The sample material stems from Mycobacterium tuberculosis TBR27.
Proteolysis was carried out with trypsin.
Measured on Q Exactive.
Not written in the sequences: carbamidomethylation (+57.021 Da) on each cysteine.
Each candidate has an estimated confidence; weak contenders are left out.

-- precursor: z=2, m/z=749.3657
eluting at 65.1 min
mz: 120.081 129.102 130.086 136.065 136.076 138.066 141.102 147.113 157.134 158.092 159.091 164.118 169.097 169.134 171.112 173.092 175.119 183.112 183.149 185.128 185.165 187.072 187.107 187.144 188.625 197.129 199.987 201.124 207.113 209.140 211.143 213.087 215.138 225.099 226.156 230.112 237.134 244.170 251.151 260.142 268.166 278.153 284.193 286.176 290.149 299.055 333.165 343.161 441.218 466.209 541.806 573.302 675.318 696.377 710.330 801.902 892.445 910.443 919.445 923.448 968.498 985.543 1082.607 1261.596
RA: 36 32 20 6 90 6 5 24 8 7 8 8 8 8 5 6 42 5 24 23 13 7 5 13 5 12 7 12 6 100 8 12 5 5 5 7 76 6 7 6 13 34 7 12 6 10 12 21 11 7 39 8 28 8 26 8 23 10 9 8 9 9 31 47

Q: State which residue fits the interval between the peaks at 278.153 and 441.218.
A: Gap 163.065: tyrosine (Y), residue mass 163.063.

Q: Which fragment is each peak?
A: y1 +K 147.113, y2 +M 278.153, y3 +Y 441.218, y5 +SF 675.318, y7 +ML 919.445, y10 +NDL 1261.596, b2 +HV 237.134, b4 +ND 466.209, b6 +LM 710.330, b8 +LS 910.443, y1-H2O 129.102, y1-NH3 130.086, y2-H2O 260.142, b3-H2O 333.165, b8-H2O 892.445, a2 209.140, int(LS-H2O) 183.112, int(LS) 201.124, int(NDL) 343.161, imm(F) 120.081, imm(Y) 136.076

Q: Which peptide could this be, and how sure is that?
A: HVNDLMLSFYMK
How sure: firm, 99%
Could also be: none close

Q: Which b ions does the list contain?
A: b2, b4, b6 and b8.

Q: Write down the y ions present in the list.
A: y1, y2, y3, y5, y7 and y10.